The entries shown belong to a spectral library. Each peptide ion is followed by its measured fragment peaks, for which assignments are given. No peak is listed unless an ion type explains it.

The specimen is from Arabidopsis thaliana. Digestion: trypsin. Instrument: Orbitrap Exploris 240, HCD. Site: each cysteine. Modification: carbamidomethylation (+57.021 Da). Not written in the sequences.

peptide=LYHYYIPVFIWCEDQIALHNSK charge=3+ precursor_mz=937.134
- 110.072 621 "immonium H"
- 120.081 968 "immonium F"
- 129.102 200 "y1-H2O"
- 136.076 421 "immonium Y"
- 147.113 204 "y1"
- 159.092 999 "immonium W"
- 169.134 185 "int PV-CO"
- 197.128 252 "int PV"
- 301.128 263 "int YH"
- 344.200 277 "int PVF"
- 348.189 290 "y3"
- 414.216 586 "b3"
- 475.743 220 "b7^2"
- 485.246 565 "y4"
- 577.276 314 "b4"
- 669.368 426 "y6"
- 740.341 506 "b5"
- 782.449 170 "y7"
- 853.428 883 "b6"
- 978.976 135 "y16^2"
- 1025.529 201 "y9"
- 1049.549 323 "b8"
- 1154.586 262 "y10"
- 1196.611 370 "b9"
- 1309.698 209 "b10"
- 1314.618 519 "y11"
- 1500.693 405 "y12"
Chance of being right: 99%

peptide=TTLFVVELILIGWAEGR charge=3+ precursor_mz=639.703
- 120.081 420 "immonium F"
- 159.092 175 "immonium W"
- 175.121 61 "y1"
- 185.094 77 "b2-H2O"
- 199.182 140 "int LI-CO"
- 203.104 91 "b2"
- 227.177 72 "int LI"
- 232.140 128 "y2"
- 298.177 84 "b3-H2O"
- 361.189 71 "y3"
- 432.224 169 "y4"
- 618.301 227 "y5"
- 675.321 999 "y6"
- 788.401 346 "y7"
- 790.432 120 "b7"
- 885.525 72 "b8-H2O"
- 901.488 243 "y8"
- 903.513 174 "b8"
Chance of being right: 99%

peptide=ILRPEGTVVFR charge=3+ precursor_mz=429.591
- 120.081 685 "immonium F"
- 158.092 194 "y1-NH3"
- 175.120 538 "y1"
- 199.181 268 "a2"
- 322.190 322 "y2"
- 421.259 711 "y3"
- 520.325 236 "y4"
- 530.798 436 "y9^2"
- 578.338 198 "y10-H2O^2"
- 587.343 999 "y10^2"
- 666.399 193 "b6"
- 767.446 196 "b7"
Chance of being right: 99%

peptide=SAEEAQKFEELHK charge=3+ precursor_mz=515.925
- 110.071 317 "immonium H"
- 120.081 127 "immonium F"
- 129.103 395 "y1-H2O"
- 130.087 103 "y1-NH3"
- 131.082 999 "a2"
- 147.113 217 "y1"
- 159.077 402 "b2"
- 173.092 62 "int AE-CO"
- 200.104 43 "int AQ"
- 201.088 60 "int AE"
- 223.155 46 "int LH-CO"
- 241.083 56 "int EE-H2O"
- 251.151 74 "int LH"
- 259.095 66 "int EE"
- 266.161 54 "y2-H2O"
- 284.174 74 "y2"
- 288.121 45 "b3"
- 329.149 36 "int EAQ"
- 397.256 41 "y3"
- 565.309 72 "y9^2"
- 620.823 75 "y10-H2O^2"
- 621.310 62 "y10-NH3^2"
- 629.827 69 "y10^2"
- 655.345 67 "y5"
- 685.345 114 "y11-H2O^2"
- 694.351 178 "y11^2"
- 729.867 63 "y12^2"
- 802.410 110 "y6"
- 930.514 95 "y7"
Chance of being right: 99%

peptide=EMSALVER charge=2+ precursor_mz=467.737
- 131.082 183 "int SA-CO"
- 158.093 66 "y1-NH3"
- 159.077 111 "int SA"
- 175.120 460 "y1"
- 185.165 121 "int LV-CO"
- 213.160 64 "int LV"
- 233.096 464 "a2"
- 243.081 105 "b2-H2O"
- 258.662 84 "y4^2"
- 261.091 67 "b2"
- 272.161 65 "int SAL"
- 287.137 75 "y2-NH3"
- 304.163 270 "y2"
- 330.113 203 "b3-H2O"
- 401.151 121 "b4-H2O"
- 403.231 544 "y3"
- 516.315 659 "y4"
- 587.354 296 "y5"
- 674.385 999 "y6"
Chance of being right: 99%